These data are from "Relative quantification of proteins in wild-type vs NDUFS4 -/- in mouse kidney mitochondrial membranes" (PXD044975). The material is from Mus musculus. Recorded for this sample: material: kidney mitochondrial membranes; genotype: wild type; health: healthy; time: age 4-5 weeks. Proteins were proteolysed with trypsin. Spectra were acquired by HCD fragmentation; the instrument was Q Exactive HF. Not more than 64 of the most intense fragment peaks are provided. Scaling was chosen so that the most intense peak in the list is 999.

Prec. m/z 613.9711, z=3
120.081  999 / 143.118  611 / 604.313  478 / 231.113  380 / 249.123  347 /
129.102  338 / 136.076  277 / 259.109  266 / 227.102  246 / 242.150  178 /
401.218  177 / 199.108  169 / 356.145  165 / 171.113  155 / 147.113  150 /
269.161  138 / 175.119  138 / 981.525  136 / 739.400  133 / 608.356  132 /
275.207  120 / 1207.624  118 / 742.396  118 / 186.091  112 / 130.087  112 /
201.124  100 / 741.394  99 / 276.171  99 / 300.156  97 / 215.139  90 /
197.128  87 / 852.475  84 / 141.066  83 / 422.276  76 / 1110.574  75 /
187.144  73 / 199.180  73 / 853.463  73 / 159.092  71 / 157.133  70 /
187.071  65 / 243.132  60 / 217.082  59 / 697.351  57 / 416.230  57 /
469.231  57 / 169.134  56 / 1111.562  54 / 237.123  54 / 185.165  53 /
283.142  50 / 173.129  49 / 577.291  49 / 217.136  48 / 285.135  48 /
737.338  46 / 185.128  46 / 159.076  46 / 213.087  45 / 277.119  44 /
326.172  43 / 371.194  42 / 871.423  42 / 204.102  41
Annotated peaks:
ion	m/z
F immonium	120.081
y1-H2O	129.102
y1-NH3	130.087
y1	147.113
W immonium	159.092
internal GIA	242.150
a2	249.123
b2-H2O	259.109
y2	275.207
b2	277.119
internal IAD	300.156
internal PEE	356.145
y3	422.276
internal PEEI	469.231
y9 2+	604.313
y4	608.356
y11 2+	697.351
y5	739.400
y6	852.475
y7	981.525
y8	1110.574
y9	1207.624
Proposed sequence: EFGIADPEEIMWFKK
Est. probability: 99%
Alternatives: none found
Molecular formula: C87H126N18O24S
Monoisotopic mass: 1838.8913 Da
Precursor mass error: +0.1 ppm
Matched intensity: 49%
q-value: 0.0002
Order not fixed by the main ion series: E1-F2, G3-I4, A5-D6